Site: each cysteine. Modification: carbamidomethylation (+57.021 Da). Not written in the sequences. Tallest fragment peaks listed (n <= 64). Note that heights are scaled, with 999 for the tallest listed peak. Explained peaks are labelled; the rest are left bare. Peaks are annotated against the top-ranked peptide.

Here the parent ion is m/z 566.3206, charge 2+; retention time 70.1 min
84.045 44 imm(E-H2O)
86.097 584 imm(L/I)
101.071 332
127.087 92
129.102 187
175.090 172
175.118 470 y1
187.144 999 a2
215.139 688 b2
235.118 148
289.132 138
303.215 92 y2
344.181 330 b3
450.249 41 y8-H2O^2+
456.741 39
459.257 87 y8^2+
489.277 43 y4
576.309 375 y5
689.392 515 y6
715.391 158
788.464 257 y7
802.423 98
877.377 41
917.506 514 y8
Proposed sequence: TLEVLSGEKR
Match confidence: almost certain, 99%
Modifications: none; Calculated mass: 1130.6295 Da; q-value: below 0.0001; From protein: guanosine-3',5'-bis(diphosphate) 3'-diphosphatase (spoT, Q88C81); Location: 146-155; Species: Pseudomonas putida; Neutral mass: 1130.627 Da; Order not shown by the fragments: T1-L2, G7-E8

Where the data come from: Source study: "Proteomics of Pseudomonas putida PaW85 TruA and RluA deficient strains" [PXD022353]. The sample originates from Pseudomonas putida KT2440. Recorded for this sample: strain: PaW85 (KT2440 isogenic); material: whole cells; genotype: rluA deletion; medium: M9 glucose + casamino acids; time: mid-log phase. The enzyme used for digestion was trypsin. Source instrument: LTQ Orbitrap XL.